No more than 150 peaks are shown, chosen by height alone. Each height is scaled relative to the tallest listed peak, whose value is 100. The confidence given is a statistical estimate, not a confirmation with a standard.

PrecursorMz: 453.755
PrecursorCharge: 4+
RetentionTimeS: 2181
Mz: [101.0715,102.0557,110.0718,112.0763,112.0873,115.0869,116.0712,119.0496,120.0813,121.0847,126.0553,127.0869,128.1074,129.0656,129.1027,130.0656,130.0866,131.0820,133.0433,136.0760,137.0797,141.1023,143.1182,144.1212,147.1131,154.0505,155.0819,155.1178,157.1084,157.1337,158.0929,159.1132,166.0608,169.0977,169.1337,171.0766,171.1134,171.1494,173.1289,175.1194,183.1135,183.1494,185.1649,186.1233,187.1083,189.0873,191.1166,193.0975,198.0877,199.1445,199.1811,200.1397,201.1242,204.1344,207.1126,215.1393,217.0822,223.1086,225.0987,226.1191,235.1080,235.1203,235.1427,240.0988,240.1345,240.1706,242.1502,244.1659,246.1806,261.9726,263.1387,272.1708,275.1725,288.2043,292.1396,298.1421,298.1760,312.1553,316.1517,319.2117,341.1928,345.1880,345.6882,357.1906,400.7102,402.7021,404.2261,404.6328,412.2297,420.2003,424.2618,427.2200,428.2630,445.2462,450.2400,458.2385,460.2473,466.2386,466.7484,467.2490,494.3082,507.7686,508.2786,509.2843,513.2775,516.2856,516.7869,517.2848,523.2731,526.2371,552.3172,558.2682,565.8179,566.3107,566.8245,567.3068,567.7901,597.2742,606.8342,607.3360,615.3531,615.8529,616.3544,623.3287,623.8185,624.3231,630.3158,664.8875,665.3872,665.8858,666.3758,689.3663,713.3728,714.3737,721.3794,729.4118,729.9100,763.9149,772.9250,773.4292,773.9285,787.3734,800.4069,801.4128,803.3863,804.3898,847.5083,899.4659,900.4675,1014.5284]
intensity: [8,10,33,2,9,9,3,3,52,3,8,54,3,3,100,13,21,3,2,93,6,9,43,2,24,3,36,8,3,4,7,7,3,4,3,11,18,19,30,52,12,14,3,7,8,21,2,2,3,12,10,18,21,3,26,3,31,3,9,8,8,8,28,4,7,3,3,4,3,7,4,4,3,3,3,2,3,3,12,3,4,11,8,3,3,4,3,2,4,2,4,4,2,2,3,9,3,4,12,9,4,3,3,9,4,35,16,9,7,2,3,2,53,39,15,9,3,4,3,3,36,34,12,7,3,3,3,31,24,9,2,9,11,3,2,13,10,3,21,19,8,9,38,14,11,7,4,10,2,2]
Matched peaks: 175.12 is y1 +R, 404.23 is y3 +TQ, 689.37 is y5 +RE, 345.19 is y5 2+, 402.70 is y6 2+ +D, 466.75 is y7 2+ +K, 516.29 is y8 2+ +V, 565.82 is y9 2+ +V, 615.35 is y10 2+ +V, 664.89 is y11 2+ +V, 729.41 is y12 2+ +E, 772.93 is y13 2+ +S, 155.08 is b2 +GP, 157.11 is y1-H2O, 158.09 is y1-NH3, 787.37 is y6-NH3, 458.24 is y7-NH3 2+, 1014.53 is y8-NH3, 507.77 is y8-NH3 2+, 606.83 is y10-NH3 2+, 763.91 is y13-H2O 2+, 127.09 is a2, 240.17 is a3, 298.14 is int(SEV-H2O), 298.18 is int(PIS), 316.15 is int(SEV), 427.22 is int(PISE), 101.07 is imm Q, 102.06 is imm E, 112.09 is imm R-NH3, 345.69 is y5 2+ M+1, 467.25 is y7 2+ M+1, 516.79 is y8 2+ M+1, 517.28 is y8 2+ M+2, 607.34 is y10-NH3 2+ M+1, 615.85 is y10 2+ M+1, 616.35 is y10 2+ M+2, 665.39 is y11 2+ M+1, 665.89 is y11 2+ M+2, 729.91 is y12 2+ M+1, 773.43 is y13 2+ M+1, 773.93 is y13 2+ M+2
Best match: GPISEVVVVKDRETQR
ID confidence: almost certain, 99%
Modifications: none
Calculated mass: 1810.9901 Da
Intensity explained: 36%
Cleavages seen: 12 of 15
Species: Homo sapiens
Measured neutral mass: 1810.991 Da

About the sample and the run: Species: Homo sapiens. Sample conditions: material: fibroblast cells; treatment: interleukin 1-beta; extract: nuclear protein fraction; method: data-dependent LC-MS/MS, Q Exactive, label-free. MS/MS fragmentation: HCD.